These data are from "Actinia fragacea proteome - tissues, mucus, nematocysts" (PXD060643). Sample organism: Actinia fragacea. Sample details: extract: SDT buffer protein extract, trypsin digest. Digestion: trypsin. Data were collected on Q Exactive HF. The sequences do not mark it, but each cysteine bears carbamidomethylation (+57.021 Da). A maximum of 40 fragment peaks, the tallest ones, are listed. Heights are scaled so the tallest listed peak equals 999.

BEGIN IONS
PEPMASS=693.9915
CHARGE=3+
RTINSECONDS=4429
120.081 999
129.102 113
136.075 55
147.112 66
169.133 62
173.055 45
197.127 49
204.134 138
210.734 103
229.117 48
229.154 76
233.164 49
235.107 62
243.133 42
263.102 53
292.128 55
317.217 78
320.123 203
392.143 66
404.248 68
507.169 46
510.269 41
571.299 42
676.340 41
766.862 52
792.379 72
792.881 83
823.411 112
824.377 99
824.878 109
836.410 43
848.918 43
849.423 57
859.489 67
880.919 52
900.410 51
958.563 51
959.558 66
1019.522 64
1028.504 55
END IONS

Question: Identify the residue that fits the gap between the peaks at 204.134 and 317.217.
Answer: Gap 113.083: leucine or isoleucine (L/I), residue mass 113.084.

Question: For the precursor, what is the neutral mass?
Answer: Evaluating 3 × (m/z − 1.00728) gives 2078.953 Da.

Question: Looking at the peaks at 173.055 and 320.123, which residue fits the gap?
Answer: For a gap of 147.068, the match is phenylalanine (F), with residue mass 147.068.

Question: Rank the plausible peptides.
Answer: DGFIDFEDLKDM[+15.9949]YASLGK
Confidence in the match: almost certain

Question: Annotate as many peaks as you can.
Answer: 147.112 (y1), 204.134 (y2), 317.217 (y3), 404.248 (y4), 900.410 (y8), 1028.504 (y9), 571.299 (y10++), 766.862 (y13++), 824.377 (y14++), 880.919 (y15++), 173.055 (b2), 320.123 (b3), 129.102 (y1-H2O), 836.410 (y8-CH4SO), 792.379 (y14-CH4SO++), 848.918 (y15-CH4SO++), 292.128 (a3), 229.117 (internal-ID), 235.107 (internal-YA), 263.102 (internal-DF), 392.143 (internal-DFE), 507.169 (internal-DFED), 120.081 (imm F), 136.075 (imm Y), 792.881 (y14-CH4SO++ M+1), 824.878 (y14++ M+1), 849.423 (y15-CH4SO++ M+1)